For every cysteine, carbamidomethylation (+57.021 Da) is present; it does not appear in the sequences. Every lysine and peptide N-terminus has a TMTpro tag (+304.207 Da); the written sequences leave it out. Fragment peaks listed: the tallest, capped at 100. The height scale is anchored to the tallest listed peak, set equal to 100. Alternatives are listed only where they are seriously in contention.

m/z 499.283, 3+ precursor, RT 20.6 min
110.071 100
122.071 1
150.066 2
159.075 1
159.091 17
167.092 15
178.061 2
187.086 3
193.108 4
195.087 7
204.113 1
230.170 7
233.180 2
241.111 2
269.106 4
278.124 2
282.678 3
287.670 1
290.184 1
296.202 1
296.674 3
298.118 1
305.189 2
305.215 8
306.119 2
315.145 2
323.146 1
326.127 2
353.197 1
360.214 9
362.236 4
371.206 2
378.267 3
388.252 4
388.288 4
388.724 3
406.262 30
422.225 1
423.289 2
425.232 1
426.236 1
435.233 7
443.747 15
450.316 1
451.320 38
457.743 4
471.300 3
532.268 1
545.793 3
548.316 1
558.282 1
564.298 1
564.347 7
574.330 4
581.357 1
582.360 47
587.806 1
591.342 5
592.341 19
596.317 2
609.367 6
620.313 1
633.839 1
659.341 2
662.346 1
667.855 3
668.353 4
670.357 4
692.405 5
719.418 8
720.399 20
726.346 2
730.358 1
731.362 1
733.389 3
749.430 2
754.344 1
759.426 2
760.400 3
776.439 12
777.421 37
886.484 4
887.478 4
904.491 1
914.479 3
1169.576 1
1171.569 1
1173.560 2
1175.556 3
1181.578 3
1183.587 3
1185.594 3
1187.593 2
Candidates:
1. TWQGHMK (confidence 0.99)
Modifications: only the fixed ones | Formula: C55[13C]14H108N14[15N]4O16S | Calculated monoisotopic mass: 1494.8262 Da | Backbone bonds with an ion: 6 of 6 | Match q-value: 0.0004 | From protein: YLP motif-containing protein 1 (YLPM1, P49750) | Neutral mass: 1494.827 Da | Residues the ladder does not order: none
Labelled peaks:
110.071  Imm-H
582.360  y2
451.320  y1
777.421  b4
406.262  b1
720.399  b3
592.341  b2
159.091  Imm-W
167.092  internal-GH-CO
776.439  y4
360.214  y3²⁺
305.215  intact tag
719.418  y3
195.087  internal-GH
564.347  a2
692.405  a3
457.743  b5²⁺
574.330  b2-H2O
269.106  internal-HM
887.478  y5-NH3
886.484  a5
914.479  b5
760.400  b4-NH3
388.724  y4²⁺
378.267  a1
545.793  y6²⁺
326.127  internal-GHM
749.430  a4
315.145  internal-WQ
241.111  internal-HM-CO
904.491  y5
323.146  internal-QGH

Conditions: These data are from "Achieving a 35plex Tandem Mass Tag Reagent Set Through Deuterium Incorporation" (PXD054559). Species sampled: Homo sapiens. The study extends TMTpro isobaric tagging to a 35-plex set by adding deuterium-containing reporter variants, normalising non-deuterated and deuterated channels as separate sub-plexes joined by a bridge channel. The approach was applied to compare protein expression between human cell lines and to a cysteine chemoproteomics experiment for compounds binding Pin1 cysteine-113. Experimental condition: material: cells. Digestion protease: trypsin. The data were collected using HCD fragmentation.